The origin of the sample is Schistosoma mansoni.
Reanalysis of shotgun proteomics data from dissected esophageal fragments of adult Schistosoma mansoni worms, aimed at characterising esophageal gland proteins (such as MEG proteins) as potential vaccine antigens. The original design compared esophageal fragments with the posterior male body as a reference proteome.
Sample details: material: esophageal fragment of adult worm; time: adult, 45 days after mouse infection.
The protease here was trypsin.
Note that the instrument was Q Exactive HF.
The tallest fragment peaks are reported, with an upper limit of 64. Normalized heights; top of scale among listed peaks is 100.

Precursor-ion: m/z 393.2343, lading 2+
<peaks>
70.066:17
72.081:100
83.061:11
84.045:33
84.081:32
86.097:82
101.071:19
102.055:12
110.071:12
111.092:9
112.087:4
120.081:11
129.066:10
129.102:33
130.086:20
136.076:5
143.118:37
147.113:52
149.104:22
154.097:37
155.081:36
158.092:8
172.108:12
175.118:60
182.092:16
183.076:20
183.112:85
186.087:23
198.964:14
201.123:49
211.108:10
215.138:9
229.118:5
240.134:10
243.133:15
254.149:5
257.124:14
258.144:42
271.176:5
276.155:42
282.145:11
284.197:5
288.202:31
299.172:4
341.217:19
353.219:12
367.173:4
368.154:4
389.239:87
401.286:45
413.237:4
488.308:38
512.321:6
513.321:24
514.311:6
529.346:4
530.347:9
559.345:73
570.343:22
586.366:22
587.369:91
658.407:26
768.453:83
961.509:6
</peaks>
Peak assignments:
y1 +R 175.12
y2 +L 288.20
y3 +L 401.29
y4 +Q 529.35
y5 +G 586.37
b3 +QAG 257.12
y1-NH3 158.09
y2-NH3 271.18
y4-NH3 512.32
b2-H2O 182.09
b2-NH3 183.08
b4-H2O 367.17
b4-NH3 368.15
a1 101.07
a2 172.11
int(GQL) 299.17
immonium Q-NH3 84.05
immonium L/I 86.10
immonium R-NH3 112.09
Top hit: QAGQLLR (99%)
Modified residues: none
Formula: C33H60N12O10
Monoisotopic mass: 784.4555 Da
Error: -1.9 ppm
Share of listed intensity explained: 23%
Bonds covered: 5 of 6
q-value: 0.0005
Taxon: Schistosoma mansoni